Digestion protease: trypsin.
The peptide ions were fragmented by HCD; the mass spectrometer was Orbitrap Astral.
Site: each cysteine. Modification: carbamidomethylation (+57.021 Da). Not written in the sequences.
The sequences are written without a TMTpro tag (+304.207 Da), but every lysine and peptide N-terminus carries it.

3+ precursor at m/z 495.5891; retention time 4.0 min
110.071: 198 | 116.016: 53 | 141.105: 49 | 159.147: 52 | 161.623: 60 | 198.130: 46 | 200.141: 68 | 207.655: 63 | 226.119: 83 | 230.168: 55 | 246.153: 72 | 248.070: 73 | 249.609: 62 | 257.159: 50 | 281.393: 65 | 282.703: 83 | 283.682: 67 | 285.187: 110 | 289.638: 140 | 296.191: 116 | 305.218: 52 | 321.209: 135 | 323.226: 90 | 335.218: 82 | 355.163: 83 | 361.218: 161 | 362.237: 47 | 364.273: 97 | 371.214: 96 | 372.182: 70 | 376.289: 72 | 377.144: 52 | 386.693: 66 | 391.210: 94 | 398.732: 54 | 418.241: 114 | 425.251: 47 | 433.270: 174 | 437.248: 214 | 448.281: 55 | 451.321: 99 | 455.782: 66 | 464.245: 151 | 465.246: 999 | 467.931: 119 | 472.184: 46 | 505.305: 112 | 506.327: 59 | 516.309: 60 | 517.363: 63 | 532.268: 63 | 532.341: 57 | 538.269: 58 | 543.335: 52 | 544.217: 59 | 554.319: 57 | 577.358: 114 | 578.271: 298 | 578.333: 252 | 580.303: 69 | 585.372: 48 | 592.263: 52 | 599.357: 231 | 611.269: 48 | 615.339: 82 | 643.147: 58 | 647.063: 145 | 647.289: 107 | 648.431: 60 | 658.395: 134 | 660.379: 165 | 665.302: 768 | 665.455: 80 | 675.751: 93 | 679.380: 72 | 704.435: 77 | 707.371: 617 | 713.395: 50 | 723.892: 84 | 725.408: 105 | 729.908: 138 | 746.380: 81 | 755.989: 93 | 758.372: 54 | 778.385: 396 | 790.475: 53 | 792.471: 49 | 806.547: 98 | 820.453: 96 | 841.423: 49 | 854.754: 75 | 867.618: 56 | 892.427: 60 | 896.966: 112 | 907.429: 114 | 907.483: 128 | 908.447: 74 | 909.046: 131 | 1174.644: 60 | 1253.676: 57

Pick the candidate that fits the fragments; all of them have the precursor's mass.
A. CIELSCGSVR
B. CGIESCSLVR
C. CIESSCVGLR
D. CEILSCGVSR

Final answer: A, CIELSCGSVR.

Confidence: 99%
Ion assignments: 257.159 (y(2)-NH3) | 289.638 (y(5)(2+)) | 361.218 (y(3)) | 418.241 (y(4)) | 437.248 (a(1)) | 465.246 (b(1)) | 578.271 (y(5)) | 578.333 (b(2)) | 647.289 (y(6)-H2O) | 665.302 (y(6)) | 679.380 (a(3)) | 707.371 (b(3)) | 778.385 (y(7)) | 820.453 (b(4)) | 907.429 (y(8)) | 907.483 (b(5))